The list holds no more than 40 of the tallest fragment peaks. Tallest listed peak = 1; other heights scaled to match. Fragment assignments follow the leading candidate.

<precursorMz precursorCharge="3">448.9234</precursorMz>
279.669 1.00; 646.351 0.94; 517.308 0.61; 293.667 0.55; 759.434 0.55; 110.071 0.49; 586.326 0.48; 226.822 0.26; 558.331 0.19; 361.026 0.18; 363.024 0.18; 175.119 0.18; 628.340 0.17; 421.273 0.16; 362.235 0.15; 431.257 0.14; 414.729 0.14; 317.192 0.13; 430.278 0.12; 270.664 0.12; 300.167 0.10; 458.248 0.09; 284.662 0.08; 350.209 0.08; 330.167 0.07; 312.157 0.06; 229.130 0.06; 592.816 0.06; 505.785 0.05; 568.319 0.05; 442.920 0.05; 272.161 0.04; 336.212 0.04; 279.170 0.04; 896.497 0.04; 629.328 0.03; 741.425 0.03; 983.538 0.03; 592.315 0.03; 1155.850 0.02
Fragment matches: 110.07: immonium H, 175.12: y1+, 229.13: y2-NH3+, 272.16: internal SLA, 284.66: b3-H2O++, 293.67: b3++, 300.17: y3-NH3+, 312.16: internal LES-H2O, 317.19: y3+, 330.17: internal LES, 350.21: b4++, 362.24: b1+, 414.73: b5++, 421.27: a2+, 430.28: y4+, 431.26: b2-H2O+, 442.92: precursor-H2O+++, 458.25: b6++, 505.79: b7-H2O++, 517.31: y5+, 558.33: a3+, 568.32: b3-H2O+, 586.33: b3+, 628.34: y6-H2O+, 629.33: y6-NH3+, 646.35: y6+, 741.43: y7-H2O+, 759.43: y7+, 896.50: y8+
Best candidate: (+304.21)-GSHLESLAAR, probability 0.99
Modified residues: a TMTpro tag on the N-terminus
Matched intensity: 75%
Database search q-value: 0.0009
Residues whose order the peaks leave open: none

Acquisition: Digestion was done with trypsin. The experiment used Orbitrap Fusion Lumos as its mass spectrometer.